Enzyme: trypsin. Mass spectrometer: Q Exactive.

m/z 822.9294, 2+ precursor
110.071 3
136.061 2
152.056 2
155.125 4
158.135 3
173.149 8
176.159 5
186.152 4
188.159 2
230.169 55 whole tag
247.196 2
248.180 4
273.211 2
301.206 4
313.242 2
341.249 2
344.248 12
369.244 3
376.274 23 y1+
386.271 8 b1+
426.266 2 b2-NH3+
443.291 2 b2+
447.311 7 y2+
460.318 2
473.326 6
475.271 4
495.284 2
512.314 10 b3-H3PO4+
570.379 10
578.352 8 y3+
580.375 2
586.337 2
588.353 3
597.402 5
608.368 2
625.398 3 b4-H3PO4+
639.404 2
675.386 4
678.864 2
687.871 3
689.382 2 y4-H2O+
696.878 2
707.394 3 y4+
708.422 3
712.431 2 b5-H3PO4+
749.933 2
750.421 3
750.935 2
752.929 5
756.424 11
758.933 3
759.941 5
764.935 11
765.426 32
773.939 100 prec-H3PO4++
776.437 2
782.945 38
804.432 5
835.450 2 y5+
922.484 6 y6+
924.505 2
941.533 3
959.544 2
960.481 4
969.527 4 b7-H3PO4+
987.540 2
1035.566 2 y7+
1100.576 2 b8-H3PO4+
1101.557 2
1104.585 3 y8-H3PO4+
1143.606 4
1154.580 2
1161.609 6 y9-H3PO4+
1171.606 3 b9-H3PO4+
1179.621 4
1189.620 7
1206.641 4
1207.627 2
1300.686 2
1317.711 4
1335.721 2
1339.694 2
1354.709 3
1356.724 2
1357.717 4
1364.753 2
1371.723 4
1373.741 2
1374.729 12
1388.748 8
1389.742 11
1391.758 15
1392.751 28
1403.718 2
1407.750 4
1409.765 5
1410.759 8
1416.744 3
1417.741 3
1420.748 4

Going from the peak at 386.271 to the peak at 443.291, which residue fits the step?
The gap is 57.020, which matches glycine (G), residue mass 57.021.

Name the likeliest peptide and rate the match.
(+229.16)-RGS(+79.97)LSQEMAK(+229.16)
Assignment confidence: confident, 99%

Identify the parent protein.
Biorientation of chromosomes in cell division protein 1-like 1 (BOD1L1, Q8NFC6), residues 1075 to 1084.

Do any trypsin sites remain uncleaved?
1 altogether: after R1.